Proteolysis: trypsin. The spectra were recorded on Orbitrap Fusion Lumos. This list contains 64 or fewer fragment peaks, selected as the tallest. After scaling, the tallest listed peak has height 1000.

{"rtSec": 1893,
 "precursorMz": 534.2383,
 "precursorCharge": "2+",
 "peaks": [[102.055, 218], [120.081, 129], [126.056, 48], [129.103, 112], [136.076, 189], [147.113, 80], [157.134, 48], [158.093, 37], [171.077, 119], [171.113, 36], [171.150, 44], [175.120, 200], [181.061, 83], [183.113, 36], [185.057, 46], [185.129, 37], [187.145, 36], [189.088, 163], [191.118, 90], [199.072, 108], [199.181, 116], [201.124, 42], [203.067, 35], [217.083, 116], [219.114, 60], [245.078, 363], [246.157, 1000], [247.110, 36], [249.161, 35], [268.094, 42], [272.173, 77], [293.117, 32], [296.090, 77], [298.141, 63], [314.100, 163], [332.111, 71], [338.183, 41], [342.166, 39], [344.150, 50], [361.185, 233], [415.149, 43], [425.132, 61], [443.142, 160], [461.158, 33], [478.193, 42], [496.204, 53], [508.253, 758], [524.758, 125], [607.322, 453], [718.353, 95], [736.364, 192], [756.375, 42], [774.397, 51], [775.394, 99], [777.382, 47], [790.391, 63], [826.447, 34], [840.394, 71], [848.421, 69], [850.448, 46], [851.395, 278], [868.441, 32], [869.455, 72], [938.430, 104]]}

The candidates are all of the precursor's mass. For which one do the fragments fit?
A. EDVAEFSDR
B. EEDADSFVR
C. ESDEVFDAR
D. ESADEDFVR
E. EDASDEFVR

Option C.

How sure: 99%
Peak labels: a1 (102.055), F immonium (120.081), y1-NH3 (158.093), y1 (175.120), int. SD-H2O (185.057), a2 (189.088), b2-H2O (199.072), int. SD (203.067), b2 (217.083), int. DE (245.078), y2 (246.157), b3-H2O (314.100), b3 (332.111), y3 (361.185), b4-H2O (443.142), b4 (461.158), y4 (508.253), y5 (607.322), y6-H2O (718.353), y6 (736.364), y7 (851.395), y8 (938.430)